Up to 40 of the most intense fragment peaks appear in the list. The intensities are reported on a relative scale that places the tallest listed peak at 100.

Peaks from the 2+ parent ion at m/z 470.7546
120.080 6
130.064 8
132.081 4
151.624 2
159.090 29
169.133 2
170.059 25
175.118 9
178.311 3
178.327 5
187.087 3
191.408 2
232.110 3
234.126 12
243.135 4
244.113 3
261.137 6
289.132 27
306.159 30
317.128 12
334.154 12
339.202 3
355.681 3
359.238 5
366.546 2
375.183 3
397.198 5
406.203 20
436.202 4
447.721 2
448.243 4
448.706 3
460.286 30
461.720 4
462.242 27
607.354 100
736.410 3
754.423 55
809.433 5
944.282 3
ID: WFFTALR - near certain
Modifications: none; Molecular formula: C48H65N11O9; Monoisotopic mass: 939.4967 Da; Precursor mass error: -2.2 ppm; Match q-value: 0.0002; Order not shown by the fragments: A5-L6
Annotated peaks:
120.080 6 immonium F
130.064 8 ?
132.081 4 ?
151.624 2 ?
159.090 29 immonium W
169.133 2 ?
170.059 25 ?
175.118 9 y1
178.311 3 ?
178.327 5 ?
187.087 3 ?
191.408 2 ?
232.110 3 ?
234.126 12 ?
243.135 4 ?
244.113 3 ?
261.137 6 ?
289.132 27 ?
306.159 30 a2
317.128 12 ?
334.154 12 b2
339.202 3 ?
355.681 3 ?
359.238 5 y3
366.546 2 ?
375.183 3 ?
397.198 5 ?
406.203 20 ?
436.202 4 ?
447.721 2 ?
448.243 4 ?
448.706 3 ?
460.286 30 y4
461.720 4 ?
462.242 27 precursor-NH3++
607.354 100 y5
736.410 3 y6-H2O
754.423 55 y6
809.433 5 ?
944.282 3 ?

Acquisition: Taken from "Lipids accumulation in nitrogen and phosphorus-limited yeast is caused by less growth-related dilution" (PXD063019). Species listed for the study: Yarrowia lipolytica and Rhodotorula toruloides. Experimental condition: strain: IFO0880; material: cells; method: label-free data-dependent acquisition, Orbitrap Fusion Lumos. Digestion: trypsin. Fragmentation was carried out by HCD.